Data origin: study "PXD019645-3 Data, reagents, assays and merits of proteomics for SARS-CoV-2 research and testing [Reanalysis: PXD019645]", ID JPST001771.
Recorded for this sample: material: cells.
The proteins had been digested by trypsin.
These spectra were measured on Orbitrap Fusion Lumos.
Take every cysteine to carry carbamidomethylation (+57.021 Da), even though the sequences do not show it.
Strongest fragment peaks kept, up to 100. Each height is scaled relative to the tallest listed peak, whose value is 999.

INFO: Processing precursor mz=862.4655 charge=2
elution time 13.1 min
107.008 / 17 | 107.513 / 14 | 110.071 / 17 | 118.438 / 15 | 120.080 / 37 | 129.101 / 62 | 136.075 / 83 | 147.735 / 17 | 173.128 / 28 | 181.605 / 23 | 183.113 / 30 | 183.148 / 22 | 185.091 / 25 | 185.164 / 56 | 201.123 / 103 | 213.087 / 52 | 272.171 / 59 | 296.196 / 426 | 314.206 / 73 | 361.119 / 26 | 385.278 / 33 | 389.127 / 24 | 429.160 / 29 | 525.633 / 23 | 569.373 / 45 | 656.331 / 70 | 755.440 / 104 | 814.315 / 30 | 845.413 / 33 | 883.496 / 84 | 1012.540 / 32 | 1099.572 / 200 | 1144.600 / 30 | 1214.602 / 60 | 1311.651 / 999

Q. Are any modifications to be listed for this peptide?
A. Modifications to report: none.

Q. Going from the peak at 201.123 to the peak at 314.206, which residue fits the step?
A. For a gap of 113.083, the match is leucine or isoleucine (L/I), with residue mass 113.084.

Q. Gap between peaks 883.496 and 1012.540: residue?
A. Gap 129.044: glutamate (E), residue mass 129.043.

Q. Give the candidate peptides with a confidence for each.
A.
1. LSLVPDSEQGEAILPR (99%)

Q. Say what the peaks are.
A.
- a2, 173.128
- b2-H2O, 183.113
- internal PD-CO, 185.091
- b2, 201.123
- internal PD, 213.087
- y2, 272.171
- b3-H2O, 296.196
- b3, 314.206
- internal PDSE, 429.160
- y5, 569.373
- y12^2, 656.331
- y7, 755.440
- y8, 883.496
- y9, 1012.540
- y10, 1099.572
- y11, 1214.602
- y12, 1311.651

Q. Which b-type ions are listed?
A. b2 and b3.

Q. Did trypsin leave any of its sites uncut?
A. The peptide contains none.